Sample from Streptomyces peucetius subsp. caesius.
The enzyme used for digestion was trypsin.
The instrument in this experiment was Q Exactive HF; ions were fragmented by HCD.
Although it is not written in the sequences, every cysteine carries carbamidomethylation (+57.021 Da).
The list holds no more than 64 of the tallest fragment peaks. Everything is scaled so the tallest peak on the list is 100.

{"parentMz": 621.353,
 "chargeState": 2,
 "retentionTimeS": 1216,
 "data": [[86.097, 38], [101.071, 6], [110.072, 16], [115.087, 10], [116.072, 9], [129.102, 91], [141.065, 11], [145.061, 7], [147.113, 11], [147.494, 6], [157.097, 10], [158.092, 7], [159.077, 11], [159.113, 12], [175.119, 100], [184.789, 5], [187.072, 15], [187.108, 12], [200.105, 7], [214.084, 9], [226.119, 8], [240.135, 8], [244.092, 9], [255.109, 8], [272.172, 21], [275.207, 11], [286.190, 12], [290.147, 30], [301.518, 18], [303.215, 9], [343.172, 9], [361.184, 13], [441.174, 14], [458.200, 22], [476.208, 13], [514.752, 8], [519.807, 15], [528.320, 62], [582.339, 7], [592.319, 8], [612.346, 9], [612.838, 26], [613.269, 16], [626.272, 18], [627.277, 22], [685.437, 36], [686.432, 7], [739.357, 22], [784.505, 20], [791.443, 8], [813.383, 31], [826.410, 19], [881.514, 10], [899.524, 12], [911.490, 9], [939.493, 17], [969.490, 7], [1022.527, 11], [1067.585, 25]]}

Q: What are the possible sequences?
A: ADRDVPTAIKR (secure, 99%)

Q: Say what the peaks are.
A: 175.119 -> y1 | 303.215 -> y2 | 685.437 -> y6 | 784.505 -> y7 | 899.524 -> y8 | 528.320 -> y9++ | 187.072 -> b2 | 343.172 -> b3 | 458.200 -> b4 | 826.410 -> b8 | 939.493 -> b9 | 1067.585 -> b10 | 158.092 -> y1-NH3 | 286.190 -> y2-NH3 | 881.514 -> y8-H2O | 519.807 -> y9-NH3++ | 441.174 -> b4-NH3 | 159.077 -> a2 | 911.490 -> a9 | 612.346 -> prec-H2O++ | 612.838 -> prec-NH3++ | 86.097 -> immonium L/I

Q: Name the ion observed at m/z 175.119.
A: The annotation at m/z 175.119 is y1, which stands for the last residue (R), charge 1+.

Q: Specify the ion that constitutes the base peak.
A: The ion at m/z 175.119 is y1, corresponding to the last residue (R), charge 1+.

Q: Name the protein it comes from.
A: CTP synthase (pyrG, A0ABY6I309), residues 213 to 223.

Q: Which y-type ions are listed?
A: y1, y2, y6, y7, y8 and y9.